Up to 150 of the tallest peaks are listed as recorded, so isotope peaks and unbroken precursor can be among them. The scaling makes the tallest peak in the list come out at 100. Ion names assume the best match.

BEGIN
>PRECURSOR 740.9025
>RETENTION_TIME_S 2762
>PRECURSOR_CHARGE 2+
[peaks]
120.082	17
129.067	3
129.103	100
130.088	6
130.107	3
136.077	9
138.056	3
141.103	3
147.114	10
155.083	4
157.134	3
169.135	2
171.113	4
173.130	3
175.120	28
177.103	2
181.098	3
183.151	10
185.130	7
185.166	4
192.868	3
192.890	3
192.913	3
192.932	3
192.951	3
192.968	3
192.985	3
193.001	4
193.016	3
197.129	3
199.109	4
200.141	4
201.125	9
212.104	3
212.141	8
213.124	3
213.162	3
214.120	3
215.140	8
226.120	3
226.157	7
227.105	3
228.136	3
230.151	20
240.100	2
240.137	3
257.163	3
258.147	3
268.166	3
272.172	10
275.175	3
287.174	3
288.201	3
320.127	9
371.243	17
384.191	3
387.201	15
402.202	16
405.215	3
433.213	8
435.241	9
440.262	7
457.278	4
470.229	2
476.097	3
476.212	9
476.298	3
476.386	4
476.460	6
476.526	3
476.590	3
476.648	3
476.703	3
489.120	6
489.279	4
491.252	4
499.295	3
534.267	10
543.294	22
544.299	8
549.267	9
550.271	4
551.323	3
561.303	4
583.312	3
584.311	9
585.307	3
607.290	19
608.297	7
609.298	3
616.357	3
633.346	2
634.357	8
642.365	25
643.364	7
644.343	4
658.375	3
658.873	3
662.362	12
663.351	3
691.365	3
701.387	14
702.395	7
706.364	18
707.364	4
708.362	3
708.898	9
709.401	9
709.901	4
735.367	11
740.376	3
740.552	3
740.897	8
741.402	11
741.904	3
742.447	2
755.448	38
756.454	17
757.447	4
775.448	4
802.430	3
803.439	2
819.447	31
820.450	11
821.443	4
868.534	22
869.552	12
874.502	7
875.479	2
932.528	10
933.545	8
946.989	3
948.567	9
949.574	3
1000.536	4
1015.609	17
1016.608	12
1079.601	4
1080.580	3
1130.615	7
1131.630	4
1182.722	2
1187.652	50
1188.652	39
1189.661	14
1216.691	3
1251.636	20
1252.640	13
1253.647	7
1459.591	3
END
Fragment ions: 175.120 y1, 435.241 y3, 607.290 y5, 706.364 y6, 819.447 y7, 932.528 y8, 1079.601 y9, 1251.636 y11, 230.151 b2, 287.174 b3, 402.202 b4, 549.267 b5, 662.362 b6, 775.448 b7, 874.502 b8, 371.243 y3-CH4SO, 543.294 y5-CH4SO, 642.365 y6-CH4SO, 755.448 y7-CH4SO, 802.430 y7-NH3, 868.534 y8-CH4SO, 1187.652 y11-CH4SO, 212.141 b2-H2O, 213.124 b2-NH3, 384.191 b4-H2O, 644.343 b6-H2O, 634.357 a6, 708.898 precursor-CH4SO^2, 740.897 precursor^2, 320.127 int(GDF), 433.213 int(GDFI), 120.082 imm. F, 544.299 y5-CH4SO M+1, 550.271 b5 M+1, 608.297 y5 M+1, 609.298 y5 M+2, 643.364 y6-CH4SO M+1, 707.364 y6 M+1, 708.362 y6 M+2, 709.401 precursor-CH4SO^2 M+1, 709.901 precursor-CH4SO^2 M+2, 741.402 precursor^2 M+1, 741.904 precursor^2 M+2, 756.454 y7-CH4SO M+1, 803.439 y7-NH3 M+1, 820.450 y7 M+1, 1188.652 y11-CH4SO M+1, 1189.661 y11-CH4SO M+2, 1252.640 y11 M+1, 1253.647 y11 M+2
Top hit: TKGDFILVGDLM(ox)R (0.99)
Monoisotopic mass: 1479.7756 Da
Intensity explained: 53%
Protein: DNA damage-binding protein 1 (DDB1, Q16531)
Residues: 916-928
Organism: Homo sapiens
Observed mass: 1479.790 Da
Order taken from the database: T1-K2, G9-D10, L11-M12

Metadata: This sample is of Homo sapiens origin. Experimental condition: strain: HEK293T; material: cells; genotype: stable expression of C-terminal SFB-tagged SLX4IP; treatment: untreated; extract: tandem affinity purification (streptavidin and S-protein beads). Digestion protease: trypsin. Instrument: Q Exactive; fragmentation: HCD.